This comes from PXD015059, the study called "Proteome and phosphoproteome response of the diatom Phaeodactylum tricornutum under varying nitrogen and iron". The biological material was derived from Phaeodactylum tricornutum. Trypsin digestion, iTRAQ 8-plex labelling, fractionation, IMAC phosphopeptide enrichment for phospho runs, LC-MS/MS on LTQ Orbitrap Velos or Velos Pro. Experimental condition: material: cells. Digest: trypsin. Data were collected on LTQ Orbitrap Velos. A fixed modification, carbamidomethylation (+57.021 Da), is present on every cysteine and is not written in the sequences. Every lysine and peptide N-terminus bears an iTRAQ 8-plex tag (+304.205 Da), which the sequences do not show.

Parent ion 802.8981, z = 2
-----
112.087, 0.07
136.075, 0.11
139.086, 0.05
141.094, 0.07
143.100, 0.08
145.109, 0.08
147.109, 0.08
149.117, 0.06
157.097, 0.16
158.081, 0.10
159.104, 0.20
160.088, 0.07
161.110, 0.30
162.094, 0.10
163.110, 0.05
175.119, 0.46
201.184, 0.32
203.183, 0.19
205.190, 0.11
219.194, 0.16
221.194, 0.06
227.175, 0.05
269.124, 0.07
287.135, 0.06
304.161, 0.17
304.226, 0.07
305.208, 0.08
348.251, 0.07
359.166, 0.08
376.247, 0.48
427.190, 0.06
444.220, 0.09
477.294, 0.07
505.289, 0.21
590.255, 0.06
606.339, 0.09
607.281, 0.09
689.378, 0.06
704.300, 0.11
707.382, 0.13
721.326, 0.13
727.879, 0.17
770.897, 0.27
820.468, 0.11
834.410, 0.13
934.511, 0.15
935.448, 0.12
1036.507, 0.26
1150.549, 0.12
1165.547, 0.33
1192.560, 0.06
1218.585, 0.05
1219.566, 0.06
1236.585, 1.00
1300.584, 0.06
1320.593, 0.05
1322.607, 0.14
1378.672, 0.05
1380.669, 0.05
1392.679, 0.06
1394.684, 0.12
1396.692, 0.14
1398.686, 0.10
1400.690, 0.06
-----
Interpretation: AETTLNYGM(+15.99)ER
Conf.: 99%
Lower-ranked matches: nothing close
Mods: oxidation on M9; Molecular formula: C60[13C]7H109N18[15N]O24S; Calculated mass: 1603.7819 Da; Cleavages seen: 8 of 10; Source protein: Coatomer subunit beta' (COPbeta2, B7FZS9); Protein positions: 263-273; Neutral mass: 1603.782 Da
Explained peaks:
-----
112.087, 0.07 immonium R-17
136.075, 0.11 immonium Y
139.086, 0.05 n/a
141.094, 0.07 n/a
143.100, 0.08 n/a
145.109, 0.08 n/a
147.109, 0.08 n/a
149.117, 0.06 n/a
157.097, 0.16 n/a
158.081, 0.10 n/a
159.104, 0.20 n/a
160.088, 0.07 n/a
161.110, 0.30 n/a
162.094, 0.10 n/a
163.110, 0.05 n/a
175.119, 0.46 y1
201.184, 0.32 n/a
203.183, 0.19 n/a
205.190, 0.11 n/a
219.194, 0.16 n/a
221.194, 0.06 n/a
227.175, 0.05 n/a
269.124, 0.07 n/a
287.135, 0.06 y2-17
304.161, 0.17 y2
304.226, 0.07 n/a
305.208, 0.08 n/a
348.251, 0.07 a1
359.166, 0.08 n/a
376.247, 0.48 b1
427.190, 0.06 n/a
444.220, 0.09 y4-64
477.294, 0.07 a2
505.289, 0.21 b2
590.255, 0.06 n/a
606.339, 0.09 b3
607.281, 0.09 y5-64
689.378, 0.06 b4-18
704.300, 0.11 n/a
707.382, 0.13 b4
721.326, 0.13 y6-64
727.879, 0.17 n/a
770.897, 0.27 p-64(2+)
820.468, 0.11 b5
834.410, 0.13 y7-64
934.511, 0.15 b6
935.448, 0.12 y8-64
1036.507, 0.26 y9-64
1150.549, 0.12 n/a
1165.547, 0.33 y10-64
1192.560, 0.06 n/a
1218.585, 0.05 n/a
1219.566, 0.06 n/a
1236.585, 1.00 n/a
1300.584, 0.06 n/a
1320.593, 0.05 n/a
1322.607, 0.14 n/a
1378.672, 0.05 n/a
1380.669, 0.05 n/a
1392.679, 0.06 n/a
1394.684, 0.12 n/a
1396.692, 0.14 n/a
1398.686, 0.10 n/a
1400.690, 0.06 n/a
-----